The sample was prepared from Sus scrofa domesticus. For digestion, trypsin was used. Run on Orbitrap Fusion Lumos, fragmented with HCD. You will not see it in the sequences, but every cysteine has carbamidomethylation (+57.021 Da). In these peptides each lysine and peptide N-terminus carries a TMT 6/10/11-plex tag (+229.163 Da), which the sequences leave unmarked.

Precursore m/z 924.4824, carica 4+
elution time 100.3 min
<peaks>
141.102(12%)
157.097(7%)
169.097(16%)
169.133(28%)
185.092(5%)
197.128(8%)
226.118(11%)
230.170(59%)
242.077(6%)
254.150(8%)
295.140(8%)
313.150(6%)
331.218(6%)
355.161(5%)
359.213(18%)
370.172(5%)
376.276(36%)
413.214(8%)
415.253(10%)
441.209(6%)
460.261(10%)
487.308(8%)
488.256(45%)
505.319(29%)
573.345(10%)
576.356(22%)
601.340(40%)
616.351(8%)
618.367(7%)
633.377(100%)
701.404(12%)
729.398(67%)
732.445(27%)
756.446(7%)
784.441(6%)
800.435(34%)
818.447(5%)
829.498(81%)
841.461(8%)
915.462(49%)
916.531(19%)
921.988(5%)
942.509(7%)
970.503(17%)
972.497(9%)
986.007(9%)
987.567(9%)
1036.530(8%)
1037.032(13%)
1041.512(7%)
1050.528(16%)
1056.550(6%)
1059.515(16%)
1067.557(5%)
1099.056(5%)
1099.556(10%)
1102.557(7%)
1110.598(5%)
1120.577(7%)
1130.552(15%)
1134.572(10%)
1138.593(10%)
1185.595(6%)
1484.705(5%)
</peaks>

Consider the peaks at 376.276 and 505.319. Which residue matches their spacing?
Gap: 129.043 | Match: glutamate (E) | Residue mass: 129.043

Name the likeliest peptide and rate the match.
EELQAN[Deamidated]GSAPAADKEEPAPAGSGAASPVGAEK (confidence 0.99)

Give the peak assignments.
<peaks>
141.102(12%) [int. AP-CO]
157.097(7%) [int. VG]
169.097(16%) [int. AP]
169.133(28%) [int. PV-CO]
185.092(5%) [int. SP]
197.128(8%) [int. PV]
226.118(11%) [int. PAG]
230.170(59%) [tag ion]
242.077(6%) [none]
254.150(8%) [int. PVG]
295.140(8%) [none]
313.150(6%) [int. GSAP]
331.218(6%) [a1]
355.161(5%) [int. PAAD]
359.213(18%) [b1]
370.172(5%) [int. PAGSG]
376.276(36%) [y1]
413.214(8%) [none]
415.253(10%) [y6 2+]
441.209(6%) [int. PAGSGA]
460.261(10%) [a2]
487.308(8%) [y2-H2O]
488.256(45%) [b2]
505.319(29%) [y2]
573.345(10%) [a3]
576.356(22%) [y3]
601.340(40%) [b3]
616.351(8%) [y4-NH3]
618.367(7%) [none]
633.377(100%) [y4]
701.404(12%) [a4]
729.398(67%) [b4]
732.445(27%) [y5]
756.446(7%) [none]
784.441(6%) [none]
800.435(34%) [b5]
818.447(5%) [none]
829.498(81%) [y6]
841.461(8%) [int. PAADKE]
915.462(49%) [b6]
916.531(19%) [y7]
921.988(5%) [none]
942.509(7%) [none]
970.503(17%) [none]
972.497(9%) [none]
986.007(9%) [b15 2+]
987.567(9%) [y8]
1036.530(8%) [none]
1037.032(13%) [none]
1041.512(7%) [b8-H2O]
1050.528(16%) [b16 2+]
1056.550(6%) [none]
1059.515(16%) [b8]
1067.557(5%) [none]
1099.056(5%) [b17 2+]
1099.556(10%) [b17 2+ M+1]
1102.557(7%) [a9]
1110.598(5%) [none]
1120.577(7%) [none]
1130.552(15%) [b9]
1134.572(10%) [b18 2+]
1138.593(10%) [none]
1185.595(6%) [none]
1484.705(5%) [b13]
</peaks>

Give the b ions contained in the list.
b1, b2, b3, b4, b5, b6, b8, b9, b13, b15, b16, b17 and b18.

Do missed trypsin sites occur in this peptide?
1 altogether: after K14.

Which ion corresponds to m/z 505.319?
That's y2 at m/z 505.319, in other words the last 2 residues (EK), charge 1+.

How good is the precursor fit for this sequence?
The expected m/z is 924.4808, making the error +1.7 ppm.